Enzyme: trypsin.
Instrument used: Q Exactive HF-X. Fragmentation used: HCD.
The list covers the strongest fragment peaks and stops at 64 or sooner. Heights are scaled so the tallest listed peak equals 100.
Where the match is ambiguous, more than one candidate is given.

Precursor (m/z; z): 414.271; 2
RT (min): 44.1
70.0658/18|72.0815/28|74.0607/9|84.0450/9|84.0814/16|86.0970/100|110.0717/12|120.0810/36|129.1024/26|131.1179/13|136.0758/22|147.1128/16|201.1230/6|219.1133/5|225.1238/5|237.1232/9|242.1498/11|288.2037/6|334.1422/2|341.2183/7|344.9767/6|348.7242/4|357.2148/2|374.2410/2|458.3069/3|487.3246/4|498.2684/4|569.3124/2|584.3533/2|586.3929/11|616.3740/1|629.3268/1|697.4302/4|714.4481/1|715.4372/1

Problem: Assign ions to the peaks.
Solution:
mz,ion
147.1128,y1 +K
374.2410,y3 +QV
487.3246,y4 +L
586.3929,y5 +V
714.4481,y6 +Q
242.1498,b2 +LQ
341.2183,b3 +V
129.1024,y1-18
357.2148,y3-17
697.4302,y6-17
225.1238,b2-17
72.0815,V immonium
84.0450,Q-17 immonium
84.0814,K-17 immonium
86.0970,L/I immonium

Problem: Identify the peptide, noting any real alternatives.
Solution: LQVLQVK
Certainty: 99%

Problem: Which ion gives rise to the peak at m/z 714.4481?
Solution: The annotation at m/z 714.4481 is y6, which stands for the last 6 residues (QVLQVK), charge 1+.

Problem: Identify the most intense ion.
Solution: m/z 86.0970 is due to L/I immonium, that is, the immonium ion of leucine or isoleucine.

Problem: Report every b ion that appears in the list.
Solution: b2 and b3.